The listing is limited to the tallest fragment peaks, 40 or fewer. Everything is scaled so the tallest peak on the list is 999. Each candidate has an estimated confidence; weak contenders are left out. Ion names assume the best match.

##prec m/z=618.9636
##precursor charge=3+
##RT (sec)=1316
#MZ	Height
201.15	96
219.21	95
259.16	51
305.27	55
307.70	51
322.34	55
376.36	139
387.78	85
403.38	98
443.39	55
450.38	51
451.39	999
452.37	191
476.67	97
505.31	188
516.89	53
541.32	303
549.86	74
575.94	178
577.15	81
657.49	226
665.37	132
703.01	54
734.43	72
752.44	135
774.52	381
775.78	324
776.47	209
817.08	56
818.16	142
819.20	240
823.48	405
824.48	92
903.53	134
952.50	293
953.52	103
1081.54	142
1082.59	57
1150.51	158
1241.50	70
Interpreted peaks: 451.39 is y1, 307.70 is y2++, 774.52 is y3, 387.78 is y3++, 903.53 is y4, 516.89 is y5++, 376.36 is b1, 505.31 is b2, 665.37 is b3, 752.44 is b4, 823.48 is b5, 952.50 is b6, 476.67 is b6++, 1081.54 is b7, 541.32 is b7++, 1241.50 is b8, 703.01 is b9++, 734.43 is b4-H2O, 403.38 is b5-H2O++, 452.37 is y1 isotope, 824.48 is b5 isotope, 953.52 is b6 isotope, 1082.59 is b7 isotope
Sequence: (+304.21)-AEC(+57.02)SAEEC(+57.02)YK(+304.21)
Confidence: 99%
Could also be: -
Calculated mass: 1853.8749 Da
Bond coverage: 9 of 9
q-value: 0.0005
From protein: NADP-dependent malic enzyme (Me1, P13697)
Position in protein: 413-422
Precursor neutral mass: 1853.869 Da

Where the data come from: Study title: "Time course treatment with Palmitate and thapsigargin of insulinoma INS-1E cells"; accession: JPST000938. Source species: Rattus rattus. Conditions of this sample: material: INS-1E insulinoma cells; strain: INS-1E. Proteins were proteolysed with trypsin. Acquired on LTQ Orbitrap Velos with CID. The fragment scans are low resolution (about ±0.5 m/z).